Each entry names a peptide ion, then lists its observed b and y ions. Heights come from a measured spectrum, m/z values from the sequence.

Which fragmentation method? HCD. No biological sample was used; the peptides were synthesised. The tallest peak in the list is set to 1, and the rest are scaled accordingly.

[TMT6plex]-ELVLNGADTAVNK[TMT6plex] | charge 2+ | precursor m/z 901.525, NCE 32
[
(359.213,0.570) (b(1))
(376.276,0.590) (y(1))
(472.297,0.930) (b(2))
(490.319,0.440) (y(2))
(571.365,1.000) (b(3))
(589.387,0.240) (y(3))
(660.424,0.180) (y(4))
(684.449,0.520) (b(4))
(761.472,0.580) (y(5))
(798.492,0.350) (b(5))
(855.514,0.100) (b(6))
(876.499,0.230) (y(6))
(926.551,0.140) (b(7))
(947.536,0.110) (y(7))
(1004.557,0.420) (y(8))
(1041.578,0.360) (b(8))
(1118.600,0.430) (y(9))
(1142.625,0.110) (b(9))
(1213.663,0.270) (b(10))
(1231.684,0.610) (y(10))
(1312.731,0.190) (b(11))
(1330.753,0.250) (y(11))
(1443.837,0.150) (y(12))
]

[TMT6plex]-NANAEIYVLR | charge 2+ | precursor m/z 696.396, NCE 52
[
(175.119,1.000) (y(1))
(288.203,0.150) (y(2))
(344.213,0.630) (b(1))
(415.250,0.400) (b(2))
(529.293,0.870) (b(3))
(550.335,0.060) (y(4))
(600.330,0.650) (b(4))
(663.419,0.070) (y(5))
(729.373,0.960) (b(5))
(842.457,0.090) (b(6))
]

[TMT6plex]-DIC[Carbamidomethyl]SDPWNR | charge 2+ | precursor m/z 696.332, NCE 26
[
(175.119,0.040) (y(1))
(345.197,0.050) (b(1))
(458.281,0.030) (b(2))
(572.294,1.000) (y(4))
(618.312,0.020) (b(3))
(687.321,0.040) (y(5))
(705.344,0.010) (b(4))
(820.371,0.960) (b(5))
(934.384,0.020) (y(7))
(1047.468,0.030) (y(8))
(1103.503,0.020) (b(7))
(1217.546,0.020) (b(8))
]

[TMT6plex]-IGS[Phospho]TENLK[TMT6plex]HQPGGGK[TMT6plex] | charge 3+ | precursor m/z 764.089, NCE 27
[
(343.254,0.090) (b(1))
(376.276,0.020) (y(1))
(400.276,0.030) (b(2))
(433.297,0.020) (y(2))
(455.259,0.070) (y(7)(2+))
(490.319,0.030) (y(3))
(547.340,0.040) (y(4))
(633.888,0.080) (y(8)(2+))
(644.393,1.000) (y(5))
(690.430,0.070) (y(9)(2+))
(691.378,0.170) (b(8)(2+))
(747.451,0.140) (y(10)(2+))
(759.908,0.240) (b(9)(2+))
(772.451,0.120) (y(6))
(811.973,0.050) (y(11)(2+))
(823.937,0.870) (b(10)(2+))
(862.496,0.220) (y(12)(2+))
(909.510,0.090) (y(7))
]

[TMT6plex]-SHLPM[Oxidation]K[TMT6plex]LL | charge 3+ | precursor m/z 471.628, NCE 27
[
(227.634,0.050) (b(2)(2+))
(245.186,0.020) (y(2))
(284.176,0.090) (b(3)(2+))
(317.202,0.020) (b(1))
(332.703,0.030) (b(4)(2+))
(406.220,0.070) (b(5)(2+))
(423.770,1.000) (y(5)(2+))
(454.261,0.530) (b(2))
(480.312,0.090) (y(6)(2+))
(567.345,0.480) (b(3))
(584.849,0.020) (b(6)(2+))
(602.444,0.070) (y(3))
(749.479,0.020) (y(4))
(846.532,0.060) (y(5))
]

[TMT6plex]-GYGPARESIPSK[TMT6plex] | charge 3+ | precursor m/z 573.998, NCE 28
[
(280.684,0.160) (y(3)(2+))
(287.192,0.080) (b(1))
(376.276,0.180) (y(1))
(416.237,0.130) (b(6)(2+))
(450.255,0.110) (b(2))
(463.308,0.190) (y(2))
(480.759,0.070) (b(7)(2+))
(507.276,0.300) (b(3))
(523.314,0.010) (y(7)(2+))
(524.275,0.150) (b(8)(2+))
(560.361,1.000) (y(3))
(580.817,0.090) (b(9)(2+))
(604.329,0.020) (b(4))
(607.359,0.040) (y(9)(2+))
(629.343,0.020) (b(10)(2+))
(635.869,0.060) (y(10)(2+))
(672.859,0.030) (b(11)(2+))
(673.445,0.070) (y(4))
(675.366,0.150) (b(5))
(717.401,0.040) (y(11)(2+))
(760.477,0.080) (y(5))
(889.519,0.080) (y(6))
(960.510,0.010) (b(7))
(1047.542,0.030) (b(8))
(1160.626,0.060) (b(9))
]

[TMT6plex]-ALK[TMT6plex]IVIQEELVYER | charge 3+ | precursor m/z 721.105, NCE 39
[
(175.119,0.640) (y(1))
(301.207,0.220) (b(1))
(304.162,0.070) (y(2))
(386.278,0.520) (b(3)(2+))
(414.291,0.140) (b(2))
(442.820,0.770) (b(4)(2+))
(467.225,0.120) (y(3))
(492.355,1.000) (b(5)(2+))
(548.897,0.440) (b(6)(2+))
(566.293,0.100) (y(4))
(612.926,0.310) (b(7)(2+))
(677.447,0.310) (b(8)(2+))
(679.377,0.180) (y(5))
(741.968,0.690) (b(9)(2+))
(771.549,0.040) (b(3))
(798.510,0.290) (b(10)(2+))
(808.420,0.140) (y(6))
(848.045,0.110) (b(11)(2+))
(874.511,0.040) (y(12)(2+))
(884.633,0.030) (b(4))
(929.576,0.010) (b(12)(2+))
(931.053,0.080) (y(13)(2+))
(937.463,0.120) (y(7))
(983.702,0.040) (b(5))
(994.098,0.040) (b(13)(2+))
(1065.521,0.150) (y(8))
(1096.786,0.030) (b(6))
(1178.605,0.190) (y(9))
(1277.674,0.110) (y(10))
(1390.758,0.060) (y(11))
]

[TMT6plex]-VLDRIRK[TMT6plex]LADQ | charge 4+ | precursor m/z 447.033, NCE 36
[
(147.076,0.180) (y(1))
(262.103,0.082) (y(2))
(328.217,0.033) (b(6)(3+))
(329.239,0.410) (b(1))
(357.229,0.164) (b(4)(2+))
(358.227,0.016) (y(7)(3+))
(410.261,1.000) (y(8)(3+))
(442.323,0.148) (b(2))
(484.997,0.033) (b(8)(3+))
(486.298,0.049) (y(10)(3+))
(508.677,0.164) (b(9)(3+))
(536.837,0.115) (y(7)(2+))
(547.019,0.295) (b(10)(3+))
(557.350,0.606) (b(3))
(803.482,0.033) (y(5))
]

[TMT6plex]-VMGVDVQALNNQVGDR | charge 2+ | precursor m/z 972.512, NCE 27
[
(175.119,0.720) (y(1))
(290.146,0.020) (y(2))
(329.239,0.750) (b(1))
(347.167,0.160) (y(3))
(446.236,0.080) (y(4))
(460.279,0.410) (b(2))
(517.301,0.180) (b(3))
(574.294,0.060) (y(5))
(616.369,0.340) (b(4))
(688.337,0.090) (y(6))
(731.396,1.000) (b(5))
(802.380,0.140) (y(7))
(808.396,0.030) (y(15)(2+))
(830.464,0.270) (b(6))
(915.464,0.130) (y(8))
(986.501,0.190) (y(9))
(1029.560,0.180) (b(8))
(1114.560,0.190) (y(10))
(1142.644,0.160) (b(9))
(1213.628,0.610) (y(11))
(1256.687,0.070) (b(10))
(1328.655,0.230) (y(12))
(1370.730,0.040) (b(11))
(1484.745,0.190) (y(14))
(1498.789,0.070) (b(12))
(1597.857,0.050) (b(13))
(1615.786,0.300) (y(15))
(1769.905,0.180) (b(15))
]

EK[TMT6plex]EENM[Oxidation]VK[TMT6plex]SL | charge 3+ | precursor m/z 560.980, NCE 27
[
(132.102,0.060) (y(1))
(219.134,0.140) (y(2))
(373.200,0.050) (b(4)(2+))
(411.751,0.130) (y(5)(2+))
(430.222,0.290) (b(5)(2+))
(468.773,0.160) (y(6)(2+))
(487.308,0.140) (b(2))
(503.739,0.490) (b(6)(2+))
(533.294,0.040) (y(7)(2+))
(553.273,0.130) (b(7)(2+))
(576.392,1.000) (y(3))
(597.815,0.040) (y(8)(2+))
(616.350,0.170) (b(3))
(675.460,0.510) (y(4))
(731.902,0.070) (b(8)(2+))
(745.393,0.250) (b(4))
(822.496,0.100) (y(5))
(859.436,0.110) (b(5))
(936.539,0.050) (y(6))
]